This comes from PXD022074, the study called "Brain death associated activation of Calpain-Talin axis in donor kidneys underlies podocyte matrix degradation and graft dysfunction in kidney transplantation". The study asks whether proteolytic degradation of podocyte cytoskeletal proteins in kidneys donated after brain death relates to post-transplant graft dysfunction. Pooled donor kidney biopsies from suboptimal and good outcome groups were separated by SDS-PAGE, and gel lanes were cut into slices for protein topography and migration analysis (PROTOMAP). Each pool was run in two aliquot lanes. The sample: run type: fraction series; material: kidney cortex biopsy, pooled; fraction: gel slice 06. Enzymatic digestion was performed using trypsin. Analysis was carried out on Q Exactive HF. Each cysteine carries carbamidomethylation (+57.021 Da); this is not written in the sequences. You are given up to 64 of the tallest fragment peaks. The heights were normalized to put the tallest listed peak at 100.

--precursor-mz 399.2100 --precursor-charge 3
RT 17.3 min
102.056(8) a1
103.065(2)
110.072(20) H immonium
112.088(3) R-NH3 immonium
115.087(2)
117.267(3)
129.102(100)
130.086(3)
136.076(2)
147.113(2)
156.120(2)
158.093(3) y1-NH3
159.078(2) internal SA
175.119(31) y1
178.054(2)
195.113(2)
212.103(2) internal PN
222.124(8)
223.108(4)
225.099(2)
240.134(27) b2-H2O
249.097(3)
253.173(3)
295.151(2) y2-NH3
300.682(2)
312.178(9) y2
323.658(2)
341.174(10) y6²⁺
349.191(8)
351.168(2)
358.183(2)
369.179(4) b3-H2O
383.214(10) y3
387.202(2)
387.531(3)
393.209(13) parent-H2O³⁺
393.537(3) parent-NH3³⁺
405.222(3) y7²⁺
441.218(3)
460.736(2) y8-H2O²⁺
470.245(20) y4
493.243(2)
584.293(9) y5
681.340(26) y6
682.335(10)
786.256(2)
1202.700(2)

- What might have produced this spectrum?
  EKEKPNSAHR
Conf.: high, 99%
Competing matches: none close

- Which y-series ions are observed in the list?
  y1, y2, y3, y4, y5, y6 and y7.